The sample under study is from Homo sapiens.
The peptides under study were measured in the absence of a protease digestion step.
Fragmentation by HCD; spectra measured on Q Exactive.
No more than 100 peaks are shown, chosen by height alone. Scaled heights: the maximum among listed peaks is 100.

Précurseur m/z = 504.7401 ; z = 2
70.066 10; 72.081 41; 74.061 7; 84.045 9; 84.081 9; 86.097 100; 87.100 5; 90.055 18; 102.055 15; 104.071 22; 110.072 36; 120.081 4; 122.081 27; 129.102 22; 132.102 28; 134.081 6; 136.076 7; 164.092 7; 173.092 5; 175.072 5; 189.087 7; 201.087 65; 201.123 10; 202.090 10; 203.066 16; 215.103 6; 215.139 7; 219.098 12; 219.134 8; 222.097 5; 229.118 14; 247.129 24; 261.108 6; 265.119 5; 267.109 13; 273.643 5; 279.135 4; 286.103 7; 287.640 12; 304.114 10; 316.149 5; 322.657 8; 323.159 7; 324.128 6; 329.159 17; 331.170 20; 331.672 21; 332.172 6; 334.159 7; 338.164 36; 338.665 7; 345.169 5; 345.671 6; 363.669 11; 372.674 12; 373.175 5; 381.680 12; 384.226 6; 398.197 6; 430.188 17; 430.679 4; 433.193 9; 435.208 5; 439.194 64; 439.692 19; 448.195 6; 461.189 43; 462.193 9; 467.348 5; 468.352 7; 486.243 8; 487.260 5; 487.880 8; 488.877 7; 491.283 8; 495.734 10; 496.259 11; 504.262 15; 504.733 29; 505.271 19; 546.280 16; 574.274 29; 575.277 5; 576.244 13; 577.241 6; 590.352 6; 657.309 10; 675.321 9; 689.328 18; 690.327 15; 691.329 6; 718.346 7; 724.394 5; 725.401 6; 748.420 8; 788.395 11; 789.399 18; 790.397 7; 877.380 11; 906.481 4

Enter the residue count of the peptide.
9 residues long.

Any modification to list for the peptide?
None.

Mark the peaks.
86.097,imm(L/I)
439.194,b8^2
461.189,b4
110.072,imm(H)
338.164,b6^2
574.274,b5
132.102,y1
247.129,y2
439.692,b8^2+i
430.188,b8-H2O^2
329.159,b6-H2O^2
203.066,SD internal
546.280,a5
102.055,imm(E)
229.118,y2-H2O
267.109,b2
372.674,b7-H2O^2
287.640,b5^2
381.680,b7^2
877.380,b8
495.734,precursor-H2O^2
304.114,TSD internal
657.309,b6-H2O
84.045,imm(E-H2O)
675.321,b6
433.193,a4
462.193,b4+i
215.139,IT internal
338.665,b6^2+i
189.087,TS internal
286.103,TSD-H2O internal
74.061,imm(T)
334.159,y3
324.128,b3
435.208,y4
87.100,imm(L/I)+i
373.175,b7-H2O^2+i
575.277,b5+i
316.149,y3-H2O
175.072,SD-CO internal

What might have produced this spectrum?
HEGHITSDL [99%]

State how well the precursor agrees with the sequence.
The expected m/z is 504.7409, making the error -1.6 ppm.

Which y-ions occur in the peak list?
y1, y2, y3 and y4.

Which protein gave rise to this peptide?
V-type proton ATPase subunit S1 (ATP6AP1, Q15904), residues 64 to 72.

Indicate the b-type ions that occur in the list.
b2, b3, b4, b5, b6, b7 and b8.